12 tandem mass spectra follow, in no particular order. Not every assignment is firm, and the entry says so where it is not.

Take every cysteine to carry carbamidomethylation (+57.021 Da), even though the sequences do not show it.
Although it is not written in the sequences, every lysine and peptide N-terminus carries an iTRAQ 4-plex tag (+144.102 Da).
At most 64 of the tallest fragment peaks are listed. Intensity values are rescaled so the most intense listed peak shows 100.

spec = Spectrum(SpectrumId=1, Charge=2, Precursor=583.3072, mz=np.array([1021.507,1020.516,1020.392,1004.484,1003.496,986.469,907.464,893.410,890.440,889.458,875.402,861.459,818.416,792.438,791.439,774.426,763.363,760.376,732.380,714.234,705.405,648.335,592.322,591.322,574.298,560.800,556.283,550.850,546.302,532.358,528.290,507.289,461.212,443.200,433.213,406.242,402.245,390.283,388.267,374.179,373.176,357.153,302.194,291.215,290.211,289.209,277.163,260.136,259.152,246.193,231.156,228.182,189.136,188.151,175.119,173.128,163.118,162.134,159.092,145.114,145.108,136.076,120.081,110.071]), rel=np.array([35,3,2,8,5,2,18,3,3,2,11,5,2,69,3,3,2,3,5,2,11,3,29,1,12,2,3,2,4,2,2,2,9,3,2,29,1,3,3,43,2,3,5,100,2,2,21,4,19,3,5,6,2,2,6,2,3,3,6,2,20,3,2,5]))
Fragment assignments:
y1 +K: 291.22
y2 +D: 406.24
y3 +W: 592.32
y4 +L: 705.41
y5 +S: 792.44
y6 +N[Deamidated]: 907.46
b1 +N: 259.15
b2 +N[Deamidated]: 374.18
b3 +S: 461.21
b4 +L: 574.30
b5 +W: 760.38
b6 +D: 875.40
y5-H2O: 774.43
y6-H2O: 889.46
y6-NH3: 890.44
b2-NH3: 357.15
b3-H2O: 443.20
b4-H2O: 556.28
a1: 231.16
a3: 433.21
a4: 546.30
a5: 732.38
W immonium: 159.09
intact tag: 145.11
Candidate sequences:
  NN[Deamidated]SLWDK, probability 99%
Modifications: deamidation on N2; Theoretical neutral mass: 1164.6019 Da; Intensity explained: 71%; Cleavages seen: 6 of 6; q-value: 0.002; Neutral mass: 1164.600 Da; Order taken from the database: none

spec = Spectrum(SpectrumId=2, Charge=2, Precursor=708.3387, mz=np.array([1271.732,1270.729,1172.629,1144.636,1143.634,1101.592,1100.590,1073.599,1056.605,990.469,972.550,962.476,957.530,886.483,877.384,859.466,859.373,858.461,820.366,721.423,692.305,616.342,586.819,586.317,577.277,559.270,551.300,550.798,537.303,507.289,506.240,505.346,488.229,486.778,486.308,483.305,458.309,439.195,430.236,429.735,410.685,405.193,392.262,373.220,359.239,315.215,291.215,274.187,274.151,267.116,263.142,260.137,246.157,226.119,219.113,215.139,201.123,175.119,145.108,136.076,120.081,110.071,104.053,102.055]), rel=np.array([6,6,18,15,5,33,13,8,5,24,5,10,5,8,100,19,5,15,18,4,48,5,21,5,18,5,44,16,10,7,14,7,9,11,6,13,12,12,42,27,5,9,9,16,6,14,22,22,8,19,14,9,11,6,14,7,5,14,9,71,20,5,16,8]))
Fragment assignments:
y2 +ML: 263.14
b1 +E: 274.15
b2 +M: 405.19
b3 +T: 506.24
b4 +A: 577.28
b5 +D: 692.31
b6 +Q: 820.37
b7 +G: 877.38
b8 +L: 990.47
b3-H2O: 488.23
b4-H2O: 559.27
b7-H2O: 859.37
a1: 246.16
a8: 962.48
E immonium: 102.06
M immonium: 104.05
Y immonium: 136.08
intact tag: 145.11
Candidate sequences:
  EMTADQGLYML, probability 99%
Modifications: only the fixed ones; Theoretical neutral mass: 1414.6594 Da; Intensity explained: 40%; Cleavages seen: 9 of 10; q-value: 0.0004; Neutral mass: 1414.663 Da; Order taken from the database: M10-L11

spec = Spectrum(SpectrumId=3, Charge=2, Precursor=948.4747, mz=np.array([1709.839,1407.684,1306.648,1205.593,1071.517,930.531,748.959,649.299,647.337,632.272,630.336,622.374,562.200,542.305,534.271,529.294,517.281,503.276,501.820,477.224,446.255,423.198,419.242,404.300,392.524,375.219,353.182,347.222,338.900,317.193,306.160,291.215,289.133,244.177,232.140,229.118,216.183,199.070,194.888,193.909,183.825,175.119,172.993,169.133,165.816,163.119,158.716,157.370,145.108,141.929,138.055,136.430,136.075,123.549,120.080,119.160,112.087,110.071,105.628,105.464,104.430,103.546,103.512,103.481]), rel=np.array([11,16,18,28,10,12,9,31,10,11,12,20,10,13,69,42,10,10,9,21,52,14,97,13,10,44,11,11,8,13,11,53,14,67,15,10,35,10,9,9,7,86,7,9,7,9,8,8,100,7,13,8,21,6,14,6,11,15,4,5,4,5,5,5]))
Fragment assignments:
y1 +R: 175.12
y2 +M: 306.16
y3 +I: 419.24
y4 +D: 534.27
y5 +D: 649.30
b1 +V: 244.18
b2 +M: 375.22
b3 +A: 446.26
y2-NH3: 289.13
y5-NH3: 632.27
b4-H2O: 529.29
b5-H2O: 630.34
a1: 216.18
a2: 347.22
DI internal: 229.12
R-NH3 immonium: 112.09
intact tag: 145.11
Candidate sequences:
  VMATTGGTNLRDDIMR as its M+1 isotope, probability 55%
  VMATTGGTN[Deamidated]LRDDIMR, probability 35%
A deamidated peptide is hard to tell from a heavier isotope of the unmodified one.
Neutral mass: 1894.935 Da (M+1 peak)

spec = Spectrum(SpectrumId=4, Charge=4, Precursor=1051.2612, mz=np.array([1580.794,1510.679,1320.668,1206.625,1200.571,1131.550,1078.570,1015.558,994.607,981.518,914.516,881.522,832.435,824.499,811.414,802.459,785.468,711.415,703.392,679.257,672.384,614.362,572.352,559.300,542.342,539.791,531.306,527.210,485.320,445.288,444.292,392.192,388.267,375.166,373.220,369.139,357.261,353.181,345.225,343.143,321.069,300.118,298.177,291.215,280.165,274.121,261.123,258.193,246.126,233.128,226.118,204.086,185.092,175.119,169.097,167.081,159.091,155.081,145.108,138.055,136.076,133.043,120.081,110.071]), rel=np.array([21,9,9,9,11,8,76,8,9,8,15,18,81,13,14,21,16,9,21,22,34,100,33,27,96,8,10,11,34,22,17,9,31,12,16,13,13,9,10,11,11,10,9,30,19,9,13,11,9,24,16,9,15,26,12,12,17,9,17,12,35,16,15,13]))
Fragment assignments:
y1 +R: 175.12
y6: 811.41
y8 +GI: 981.52
y9 +P: 1078.57
y9++: 539.79
y10 +Q: 1206.63
y11 +N: 1320.67
y13 +PY: 1580.79
b2 +VT: 345.23
b3 +V: 444.29
b4 +Q: 572.35
b5 +M: 703.39
b6 +E: 832.44
b9 +PSD: 1131.55
b12 +SYE: 1510.68
b10-H2O: 1200.57
PSL-H2O internal: 280.17
PSL internal: 298.18
PSD internal: 300.12
PAPS internal: 353.18
PYN internal: 375.17
PSDSYE internal: 679.26
C(cam) immonium: 133.04
Y immonium: 136.08
intact tag: 145.11
Candidate sequences:
  VTVQMEPSDSYEVLCCIPAPSLPYNQPGICYTLVR as its M+1 isotope, probability 90%
Modifications: only the fixed ones; Theoretical neutral mass: 4200.0162 Da; Intensity explained: 40%; Cleavages seen: 14 of 34; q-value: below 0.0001; Neutral mass: 4201.016 Da (M+1 peak); Order taken from the database: V1-T2, P7-D9, S10-E12, V13-L22, P23-Y24, G28-I29, C30-V34

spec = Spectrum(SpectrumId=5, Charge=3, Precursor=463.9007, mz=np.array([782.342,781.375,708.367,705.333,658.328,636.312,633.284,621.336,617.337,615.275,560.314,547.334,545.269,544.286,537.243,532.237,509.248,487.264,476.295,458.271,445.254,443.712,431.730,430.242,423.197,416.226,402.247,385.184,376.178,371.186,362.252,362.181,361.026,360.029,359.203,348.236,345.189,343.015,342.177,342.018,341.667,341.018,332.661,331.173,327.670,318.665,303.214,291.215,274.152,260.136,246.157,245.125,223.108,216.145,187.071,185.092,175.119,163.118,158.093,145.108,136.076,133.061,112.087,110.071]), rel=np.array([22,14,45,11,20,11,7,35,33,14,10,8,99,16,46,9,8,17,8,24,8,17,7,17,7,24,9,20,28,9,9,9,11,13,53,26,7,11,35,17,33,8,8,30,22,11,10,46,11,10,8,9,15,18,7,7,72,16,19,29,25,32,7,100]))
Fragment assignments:
y1 +R: 175.12
y3 +PS: 359.20
y4 +V: 458.27
y5 +Y: 621.34
y6 +S: 708.37
b1 +A: 216.15
b2 +D: 331.17
b3 +V: 430.24
b4 +D: 545.27
b5++ +H: 341.67
b6++ +S: 385.18
y1-NH3: 158.09
y2-NH3: 245.13
y3-NH3: 342.18
b5-H2O++: 332.66
b6-H2O++: 376.18
a3: 402.25
PS internal: 185.09
H immonium: 110.07
R-NH3 immonium: 112.09
Y immonium: 136.08
intact tag: 145.11
Candidate sequences:
  ADVDHSYVPSR, probability 99%
Modifications: only the fixed ones; Theoretical neutral mass: 1388.6806 Da; Intensity explained: 53%; Cleavages seen: 9 of 10; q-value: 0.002; Neutral mass: 1388.680 Da; Order taken from the database: P9-S10

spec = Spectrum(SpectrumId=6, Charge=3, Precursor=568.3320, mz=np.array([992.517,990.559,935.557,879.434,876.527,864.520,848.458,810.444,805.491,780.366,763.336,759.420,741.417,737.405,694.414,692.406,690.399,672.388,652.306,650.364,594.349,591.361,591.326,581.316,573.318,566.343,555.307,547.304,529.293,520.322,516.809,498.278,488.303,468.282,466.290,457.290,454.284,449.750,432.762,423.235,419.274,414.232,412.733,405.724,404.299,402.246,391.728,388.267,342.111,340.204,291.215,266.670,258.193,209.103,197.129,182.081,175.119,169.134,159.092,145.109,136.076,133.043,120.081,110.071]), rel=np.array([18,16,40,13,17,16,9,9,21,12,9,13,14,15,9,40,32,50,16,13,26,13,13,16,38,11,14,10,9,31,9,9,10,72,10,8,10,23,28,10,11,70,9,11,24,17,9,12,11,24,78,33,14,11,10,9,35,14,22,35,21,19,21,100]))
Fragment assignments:
y1 +K: 291.22
y2 +Q: 419.27
y3 +T: 520.32
y4 +A: 591.36
y5 +T: 692.41
y6 +I: 805.49
y7 +A: 876.53
b1 +L: 258.19
b4 +MTT: 591.33
b5 +V: 690.40
b6++ +H: 414.23
b7++ +A: 449.75
y2-NH3: 402.25
b4-H2O: 573.32
b5-H2O: 672.39
HA internal: 209.10
HAIT internal: 423.24
H immonium: 110.07
intact tag: 145.11
Candidate sequences:
  LMTTVHAITATQK, probability 99%
Modifications: only the fixed ones; Theoretical neutral mass: 1701.9691 Da; Intensity explained: 45%; Cleavages seen: 10 of 12; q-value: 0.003; Neutral mass: 1701.974 Da; Order taken from the database: M2-T4

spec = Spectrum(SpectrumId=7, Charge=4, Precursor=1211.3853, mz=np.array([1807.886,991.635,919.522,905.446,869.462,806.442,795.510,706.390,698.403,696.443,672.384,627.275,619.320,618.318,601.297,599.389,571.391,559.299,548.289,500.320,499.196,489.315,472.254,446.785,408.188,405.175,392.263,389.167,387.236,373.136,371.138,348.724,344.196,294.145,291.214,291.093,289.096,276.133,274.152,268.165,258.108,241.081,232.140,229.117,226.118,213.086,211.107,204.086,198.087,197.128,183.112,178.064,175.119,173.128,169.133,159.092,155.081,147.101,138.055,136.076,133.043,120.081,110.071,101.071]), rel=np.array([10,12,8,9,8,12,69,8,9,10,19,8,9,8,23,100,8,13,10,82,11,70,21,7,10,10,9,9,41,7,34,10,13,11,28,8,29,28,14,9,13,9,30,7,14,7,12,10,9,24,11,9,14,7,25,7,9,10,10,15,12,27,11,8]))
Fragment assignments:
y1 +K: 291.21
y2 +T: 392.26
y3 +P: 489.32
y6 +TSE: 806.44
y7 +L: 919.52
b1 +E: 274.15
b2 +I: 387.24
b3 +I: 500.32
b4 +V: 599.39
b5 +P: 696.44
b6 +V: 795.51
b8 +PV: 991.64
y5-H2O++: 344.20
a4: 571.39
VP-CO internal: 169.13
VP internal: 197.13
EV-H2O internal: 211.11
EV internal: 229.12
QE internal: 258.11
FQ internal: 276.13
FQE internal: 405.18
PVFQ internal: 472.25
PVFQE internal: 601.30
PSQDQA internal: 627.28
Q immonium: 101.07
H immonium: 110.07
F immonium: 120.08
Y immonium: 136.08
Candidate sequences:
  EIIVPVPVFQEVTVPTPSQDQAEYQTFQHLNLELTSEPTK as its M+2 isotope, probability 75%
  EIIVPVPVFQEVTVPTPSQDQAEYQTFQHLN[Deamidated]LELTSEPTK as its M+1 isotope, probability 5%
  none of these, probability 20%
A deamidated peptide is hard to tell from a heavier isotope of the unmodified one.
Neutral mass: 4841.512 Da (M+2 peak)

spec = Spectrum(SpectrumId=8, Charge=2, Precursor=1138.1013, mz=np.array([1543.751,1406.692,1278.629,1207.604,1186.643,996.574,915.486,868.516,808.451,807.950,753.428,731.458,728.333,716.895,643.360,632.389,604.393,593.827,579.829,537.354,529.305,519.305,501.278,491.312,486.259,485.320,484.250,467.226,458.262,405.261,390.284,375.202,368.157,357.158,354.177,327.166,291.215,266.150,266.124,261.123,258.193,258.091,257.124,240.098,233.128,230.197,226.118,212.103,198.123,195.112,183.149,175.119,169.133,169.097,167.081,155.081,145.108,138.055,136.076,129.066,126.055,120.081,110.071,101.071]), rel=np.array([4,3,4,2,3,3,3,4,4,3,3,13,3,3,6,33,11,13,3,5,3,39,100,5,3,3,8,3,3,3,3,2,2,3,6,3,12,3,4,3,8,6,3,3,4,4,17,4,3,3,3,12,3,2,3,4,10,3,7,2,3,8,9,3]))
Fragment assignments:
y1 +R: 175.12
y4 +PQT: 501.28
y8: 915.49
y10 +YE: 1207.60
y11 +A: 1278.63
y12 +Q: 1406.69
y13 +H: 1543.75
b1 +L: 258.19
b2 +F: 405.26
b3 +N: 519.31
b4 +L: 632.39
b5 +V: 731.46
b6 +H: 868.52
b7 +Q: 996.57
y4-NH3: 484.25
a1: 230.20
a3: 491.31
a4: 604.39
PQ-CO internal: 198.12
PQ internal: 226.12
HQ internal: 266.12
PQT internal: 327.17
FNL internal: 375.20
Q immonium: 101.07
H immonium: 110.07
F immonium: 120.08
Y immonium: 136.08
intact tag: 145.11
Candidate sequences:
  LFNLVHQAYEVLSDPQTR as its M+1 isotope, probability 99%
Modifications: only the fixed ones; Theoretical neutral mass: 2273.1926 Da; Intensity explained: 71%; Cleavages seen: 11 of 17; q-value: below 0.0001; Neutral mass: 2274.188 Da (M+1 peak); Order taken from the database: Y9-E10, V11-D14, P15-T17

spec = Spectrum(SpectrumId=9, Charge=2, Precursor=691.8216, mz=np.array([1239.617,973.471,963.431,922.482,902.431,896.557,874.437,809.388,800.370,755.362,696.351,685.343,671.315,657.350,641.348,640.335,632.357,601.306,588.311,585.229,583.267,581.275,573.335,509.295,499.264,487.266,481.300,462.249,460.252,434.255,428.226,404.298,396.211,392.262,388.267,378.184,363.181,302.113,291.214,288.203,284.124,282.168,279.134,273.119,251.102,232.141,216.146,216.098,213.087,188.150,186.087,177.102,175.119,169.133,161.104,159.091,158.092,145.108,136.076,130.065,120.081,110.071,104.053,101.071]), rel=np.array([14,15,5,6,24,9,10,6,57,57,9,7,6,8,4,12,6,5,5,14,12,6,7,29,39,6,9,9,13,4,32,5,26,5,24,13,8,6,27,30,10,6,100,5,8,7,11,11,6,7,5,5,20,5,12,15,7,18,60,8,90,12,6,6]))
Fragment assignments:
y2 +PY: 279.13
b1 +H: 282.17
b2 +N: 396.21
b3 +I: 509.30
b4 +M: 640.34
b5 +D: 755.36
b5++: 378.18
b6 +F: 902.43
b7 +A: 973.47
a3: 481.30
a6: 874.44
M immonium: 104.05
H immonium: 110.07
F immonium: 120.08
Y immonium: 136.08
intact tag: 145.11
Candidate sequences:
  HNIMDFAMPY, probability 99%
Modifications: only the fixed ones; Theoretical neutral mass: 1381.6281 Da; Intensity explained: 48%; Cleavages seen: 8 of 9; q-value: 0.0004; Neutral mass: 1381.629 Da; Order taken from the database: P9-Y10

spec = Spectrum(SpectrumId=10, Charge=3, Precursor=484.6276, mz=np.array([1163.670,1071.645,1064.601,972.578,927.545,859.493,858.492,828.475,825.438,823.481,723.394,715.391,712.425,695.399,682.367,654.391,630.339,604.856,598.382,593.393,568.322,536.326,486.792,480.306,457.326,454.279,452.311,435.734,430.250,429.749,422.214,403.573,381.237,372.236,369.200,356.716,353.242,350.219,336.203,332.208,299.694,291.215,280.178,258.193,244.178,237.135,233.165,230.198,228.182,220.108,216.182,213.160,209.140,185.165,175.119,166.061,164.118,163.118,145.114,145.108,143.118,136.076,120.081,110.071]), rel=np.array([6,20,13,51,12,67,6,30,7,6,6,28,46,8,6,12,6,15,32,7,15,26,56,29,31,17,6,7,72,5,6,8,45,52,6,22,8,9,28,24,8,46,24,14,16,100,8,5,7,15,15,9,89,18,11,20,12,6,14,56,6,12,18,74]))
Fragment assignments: -
Candidate sequences: unassigned
Neutral mass: 1450.861 Da

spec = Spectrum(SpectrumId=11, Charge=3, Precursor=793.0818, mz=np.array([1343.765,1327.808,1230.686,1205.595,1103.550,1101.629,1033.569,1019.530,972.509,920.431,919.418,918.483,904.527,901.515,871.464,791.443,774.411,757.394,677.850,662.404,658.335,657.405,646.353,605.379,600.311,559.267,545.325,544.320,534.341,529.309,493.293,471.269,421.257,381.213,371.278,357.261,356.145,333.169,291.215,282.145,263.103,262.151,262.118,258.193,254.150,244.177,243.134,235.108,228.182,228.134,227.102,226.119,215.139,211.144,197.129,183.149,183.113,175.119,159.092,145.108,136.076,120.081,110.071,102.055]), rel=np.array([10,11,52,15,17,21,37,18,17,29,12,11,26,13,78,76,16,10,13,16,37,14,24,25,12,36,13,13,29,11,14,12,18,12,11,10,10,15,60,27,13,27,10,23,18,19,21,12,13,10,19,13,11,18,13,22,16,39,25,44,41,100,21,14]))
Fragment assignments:
b2 +GM: 333.17
b4 +PE: 559.27
b5 +V: 658.34
b7 +FD: 920.43
y10-H2O++: 646.35
E immonium: 102.06
F immonium: 120.08
intact tag: 145.11
Candidate sequences:
  GMPEVFDFNFVTM[Oxidation]KPILS as its M+1 isotope, probability 25%
  none of these, probability 75%
Neutral mass: 2376.224 Da (M+1 peak)

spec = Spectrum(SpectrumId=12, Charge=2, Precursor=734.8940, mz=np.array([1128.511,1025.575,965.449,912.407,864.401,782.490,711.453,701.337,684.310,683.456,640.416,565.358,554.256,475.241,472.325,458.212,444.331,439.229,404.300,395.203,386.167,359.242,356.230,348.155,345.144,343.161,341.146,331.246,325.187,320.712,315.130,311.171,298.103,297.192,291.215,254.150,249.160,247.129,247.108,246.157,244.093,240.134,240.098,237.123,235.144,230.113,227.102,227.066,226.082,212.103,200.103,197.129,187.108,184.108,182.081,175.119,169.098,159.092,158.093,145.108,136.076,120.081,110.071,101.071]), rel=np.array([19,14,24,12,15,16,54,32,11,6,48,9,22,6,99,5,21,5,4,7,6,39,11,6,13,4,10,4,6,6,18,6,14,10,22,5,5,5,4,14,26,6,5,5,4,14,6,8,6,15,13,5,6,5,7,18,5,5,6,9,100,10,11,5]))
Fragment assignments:
y1 +Y: 182.08
y2 +Y: 345.14
b1 +T: 246.16
b2 +I: 359.24
b3 +L: 472.33
b5 +PA: 640.42
b6 +A: 711.45
b7 +A: 782.49
b9 +QD: 1025.58
a2: 331.25
a3: 444.33
a6: 683.46
PA internal: 169.10
AQ internal: 200.10
PAA internal: 240.13
QD internal: 244.09
PAAA internal: 311.17
AQD internal: 315.13
QDV internal: 343.16
AAQD internal: 386.17
PAAAQ internal: 439.23
PAAAQD internal: 554.26
Q immonium: 101.07
Y immonium: 136.08
intact tag: 145.11
Candidate sequences:
  TILPAAAQDVYY, probability 99%
Modifications: only the fixed ones; Theoretical neutral mass: 1467.7731 Da; Intensity explained: 60%; Cleavages seen: 9 of 11; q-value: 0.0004; Neutral mass: 1467.773 Da; Order taken from the database: P4-A5, Q8-D9

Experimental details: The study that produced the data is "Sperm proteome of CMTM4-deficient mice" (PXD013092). The material is from Mus musculus. Sample conditions: material: sperm; itraq mix: Cmtm4 knockout and wild type. The enzyme used for digestion was trypsin. Mass spectrometer used: Q Exactive.